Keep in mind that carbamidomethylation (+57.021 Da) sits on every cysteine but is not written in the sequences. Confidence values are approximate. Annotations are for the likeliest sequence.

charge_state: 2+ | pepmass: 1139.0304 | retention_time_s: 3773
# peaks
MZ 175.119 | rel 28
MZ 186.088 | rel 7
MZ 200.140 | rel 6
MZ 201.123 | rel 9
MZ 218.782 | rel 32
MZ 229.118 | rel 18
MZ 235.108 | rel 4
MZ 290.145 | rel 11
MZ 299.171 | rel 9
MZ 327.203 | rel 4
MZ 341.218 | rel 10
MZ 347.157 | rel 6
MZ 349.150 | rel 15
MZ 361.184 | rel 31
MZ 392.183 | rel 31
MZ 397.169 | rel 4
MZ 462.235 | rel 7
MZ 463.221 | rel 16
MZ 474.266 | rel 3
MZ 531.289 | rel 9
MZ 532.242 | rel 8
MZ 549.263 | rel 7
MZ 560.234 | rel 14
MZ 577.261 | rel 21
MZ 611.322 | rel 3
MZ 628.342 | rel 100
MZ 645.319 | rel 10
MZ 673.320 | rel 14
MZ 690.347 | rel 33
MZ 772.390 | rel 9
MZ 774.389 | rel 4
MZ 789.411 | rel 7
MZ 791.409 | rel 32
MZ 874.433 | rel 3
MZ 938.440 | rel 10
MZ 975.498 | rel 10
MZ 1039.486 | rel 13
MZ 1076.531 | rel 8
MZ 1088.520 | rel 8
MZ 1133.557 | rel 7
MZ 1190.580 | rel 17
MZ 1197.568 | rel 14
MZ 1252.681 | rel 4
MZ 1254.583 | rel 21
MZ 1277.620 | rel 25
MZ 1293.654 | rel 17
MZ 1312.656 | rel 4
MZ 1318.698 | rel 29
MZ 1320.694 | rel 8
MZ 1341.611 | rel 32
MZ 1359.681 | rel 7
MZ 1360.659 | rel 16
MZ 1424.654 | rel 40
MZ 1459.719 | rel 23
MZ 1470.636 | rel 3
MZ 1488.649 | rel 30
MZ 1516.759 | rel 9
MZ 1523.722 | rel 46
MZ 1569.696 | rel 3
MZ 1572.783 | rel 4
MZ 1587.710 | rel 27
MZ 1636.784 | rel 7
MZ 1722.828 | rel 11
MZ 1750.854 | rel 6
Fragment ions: y6 (628.342); y15-64 (1523.722); y14-64 (1424.654); b6 (690.347); y7 (791.409); y13 (1341.611); b3 (392.183); y3 (361.184); y14 (1488.649); y1 (175.119); y15 (1587.710); y13-64 (1277.620); b5 (577.261); y12 (1254.583); b2 (229.118); y12-64 (1190.580); b4 (463.221); internal-YAN (349.150); b6-17 (673.320); y11 (1197.568); b5-17 (560.234); y9 (1039.486); y2 (290.145); y8 (938.440); b7-17 (772.390); a2 (201.123); y5 (531.289); internal-ANI (299.171); y10-64 (1076.531); internal-LYAN (462.235); y11-64 (1133.557); a5 (549.263); b7 (789.411); internal-AN (186.088); y17-64 (1750.854); internal-NIV (327.203); internal-YA (235.108); y14-18 (1470.636); y15-18 (1569.696); y4 (474.266); y6-17 (611.322)
Candidate: DLYANIVM(+15.99)SGGTTM(+15.99)YPGIADR
Estimated probability: 0.99
Modifications: oxidation on M8 and oxidation on M14 | Molecular formula: C97H153N25O34S2 | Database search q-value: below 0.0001 | Measured neutral mass: 2276.046 Da | Order not fixed by the main ion series: D1-L2, G11-T12

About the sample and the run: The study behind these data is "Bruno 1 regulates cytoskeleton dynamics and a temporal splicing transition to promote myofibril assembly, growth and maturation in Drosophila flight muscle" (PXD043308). The analysed material came from Drosophila melanogaster. Conditions of this sample: material: flight muscle. Enzyme: trypsin. Spectra were recorded on Q Exactive HF using HCD fragmentation.